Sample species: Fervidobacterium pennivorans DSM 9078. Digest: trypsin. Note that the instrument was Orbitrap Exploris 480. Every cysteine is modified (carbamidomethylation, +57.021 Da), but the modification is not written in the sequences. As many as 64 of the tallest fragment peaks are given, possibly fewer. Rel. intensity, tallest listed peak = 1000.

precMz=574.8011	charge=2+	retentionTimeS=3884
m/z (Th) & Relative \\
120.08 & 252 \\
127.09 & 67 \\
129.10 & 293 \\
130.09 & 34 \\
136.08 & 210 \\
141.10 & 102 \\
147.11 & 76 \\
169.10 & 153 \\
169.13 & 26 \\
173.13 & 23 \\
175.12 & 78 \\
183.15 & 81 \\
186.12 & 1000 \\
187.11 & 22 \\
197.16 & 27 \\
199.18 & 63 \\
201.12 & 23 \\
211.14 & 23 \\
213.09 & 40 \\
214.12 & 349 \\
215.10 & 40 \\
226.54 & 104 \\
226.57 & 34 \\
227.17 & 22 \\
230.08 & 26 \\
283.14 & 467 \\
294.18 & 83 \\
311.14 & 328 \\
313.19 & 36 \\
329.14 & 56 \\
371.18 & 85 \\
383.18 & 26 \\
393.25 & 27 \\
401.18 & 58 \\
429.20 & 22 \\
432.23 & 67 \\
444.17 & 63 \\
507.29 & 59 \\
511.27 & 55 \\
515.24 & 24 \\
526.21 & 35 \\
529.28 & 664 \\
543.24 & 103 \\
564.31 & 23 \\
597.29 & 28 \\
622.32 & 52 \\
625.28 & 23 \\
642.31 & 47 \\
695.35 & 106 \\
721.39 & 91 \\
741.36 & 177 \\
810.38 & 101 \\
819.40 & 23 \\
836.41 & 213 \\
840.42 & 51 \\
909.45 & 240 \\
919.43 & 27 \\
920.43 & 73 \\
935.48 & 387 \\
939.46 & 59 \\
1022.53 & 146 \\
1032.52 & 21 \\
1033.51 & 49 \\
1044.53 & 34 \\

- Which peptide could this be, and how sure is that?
  NVVDVDNVFK 99%

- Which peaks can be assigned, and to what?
  186.12 (a2) | 935.48 (y8) | 214.12 (b2) | 129.10 (y1-H2O) | 120.08 (immonium F) | 836.41 (y7) | 721.39 (y6) | 294.18 (y2) | 147.11 (y1) | 444.17 (internal-DVDN) | 507.29 (y4) | 329.14 (internal-VDN) | 622.32 (y5) | 642.31 (b6) | 313.19 (b3) | 130.09 (y1-NH3) | 393.25 (y3) | 625.28 (b6-NH3)

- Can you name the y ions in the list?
  y1, y2, y3, y4, y5, y6, y7 and y8.

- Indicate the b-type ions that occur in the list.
  b2, b3 and b6.

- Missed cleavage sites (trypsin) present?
  None.

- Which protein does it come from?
  2-oxoacid:ferredoxin oxidoreductase, gamma subunit (Ferpe_0351, H9UAE9), residues 140 to 149.